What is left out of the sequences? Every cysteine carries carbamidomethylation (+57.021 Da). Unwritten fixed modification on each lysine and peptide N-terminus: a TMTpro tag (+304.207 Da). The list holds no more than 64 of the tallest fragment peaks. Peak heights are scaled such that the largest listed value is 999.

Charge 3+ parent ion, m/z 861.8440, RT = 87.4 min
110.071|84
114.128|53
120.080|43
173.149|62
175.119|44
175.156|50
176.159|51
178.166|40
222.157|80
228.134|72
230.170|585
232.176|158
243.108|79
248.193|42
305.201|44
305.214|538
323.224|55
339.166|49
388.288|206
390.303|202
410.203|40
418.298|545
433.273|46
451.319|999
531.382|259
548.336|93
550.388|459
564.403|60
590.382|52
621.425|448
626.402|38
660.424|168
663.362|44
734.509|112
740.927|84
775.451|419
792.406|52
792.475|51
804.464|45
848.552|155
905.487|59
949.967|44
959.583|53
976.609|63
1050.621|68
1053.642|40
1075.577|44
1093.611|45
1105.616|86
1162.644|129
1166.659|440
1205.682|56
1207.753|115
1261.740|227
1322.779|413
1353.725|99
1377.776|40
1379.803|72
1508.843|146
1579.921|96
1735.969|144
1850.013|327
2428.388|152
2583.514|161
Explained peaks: 451.319: y1 | 550.388: y2 | 621.425: y3 | 734.509: y4 | 848.552: y5 | 976.609: y6 | 1261.740: y9 | 418.298: b1 | 531.382: b2 | 660.424: b3 | 775.451: b4 | 1207.753: b5 | 1322.779: b6 | 1379.803: b7 | 1508.843: b8 | 804.464: b9(2+) | 1735.969: b10 | 1850.013: b11 | 959.583: y6-17 | 390.303: a1 | 2583.514: precursor | 228.134: int(VQ) | 243.108: int(QN) | 548.336: int(DK) | 663.362: int(DKN[Deamidated]) | 792.406: int(EDKN[Deamidated]) | 305.214: cleaved tag
Peptide matches: {"LLEDKN[Deamidated]GEVQNLAVK": "firm"}
Modifications: deamidation on N6
Calculated mass: 2582.5101 Da
Intensity explained: 65%
Bonds covered: 14 of 14
From protein: Cullin-associated NEDD8-dissociated protein 1 (Cand1, Q6ZQ38)
Organism: Mus musculus

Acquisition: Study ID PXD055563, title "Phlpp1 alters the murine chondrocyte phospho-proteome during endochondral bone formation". Organism(s): Mus musculus. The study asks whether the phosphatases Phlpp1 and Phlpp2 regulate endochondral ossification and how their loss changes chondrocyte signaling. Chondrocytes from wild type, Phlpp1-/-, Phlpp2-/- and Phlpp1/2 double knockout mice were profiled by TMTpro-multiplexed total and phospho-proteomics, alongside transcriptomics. Conditions of this sample: material: chondrocytes; extract: total protein (unenriched); fraction: 06. Digestion enzyme: trypsin. Acquisition instrument: Orbitrap Fusion Lumos.